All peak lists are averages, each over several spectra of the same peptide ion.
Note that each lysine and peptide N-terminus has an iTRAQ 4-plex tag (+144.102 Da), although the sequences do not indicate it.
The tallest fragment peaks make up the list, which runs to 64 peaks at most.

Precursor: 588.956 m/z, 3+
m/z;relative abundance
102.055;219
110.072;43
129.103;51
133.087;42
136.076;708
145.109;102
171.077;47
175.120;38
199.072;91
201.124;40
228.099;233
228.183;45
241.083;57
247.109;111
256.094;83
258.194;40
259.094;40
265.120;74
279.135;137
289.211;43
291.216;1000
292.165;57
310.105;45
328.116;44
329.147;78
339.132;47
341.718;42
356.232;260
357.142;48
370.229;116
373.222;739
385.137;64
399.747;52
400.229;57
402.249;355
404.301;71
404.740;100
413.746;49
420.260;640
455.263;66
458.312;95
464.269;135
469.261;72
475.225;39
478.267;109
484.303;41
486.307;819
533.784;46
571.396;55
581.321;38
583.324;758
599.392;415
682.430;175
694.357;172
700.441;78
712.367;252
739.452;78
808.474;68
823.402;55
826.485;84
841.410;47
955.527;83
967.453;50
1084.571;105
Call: LDILTGS[Phospho]EEYEK
Match probability: 70%
Alternative assignments: LDILT[Phospho]GSEEYEK, 25%
Positional isomers that this scan does not fully resolve.
Ion assignments for the leading candidate: immonium E (102.055), immonium Y (136.076), tag ion (145.109), int(EE-H2O) (241.083), b1 (258.194), int(EE) (259.094), y1 (291.216), y3^2+ (292.165), b2 (373.222), y2-H2O (402.249), y2 (420.260), a3 (458.312), b3 (486.307), a4 (571.396), y3 (583.324), b4 (599.392), b5-H2O (682.430), y4-H2O (694.357), b5 (700.441), y4 (712.367), b6-H2O (739.452), y5-H2O (823.402), b7-H3PO4 (826.485), y5 (841.410), b8-H3PO4 (955.527), y7-H3PO4 (967.453), b9-H3PO4 (1084.571)

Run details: Source species: Plasmodium falciparum. Ions fragmented via HCD.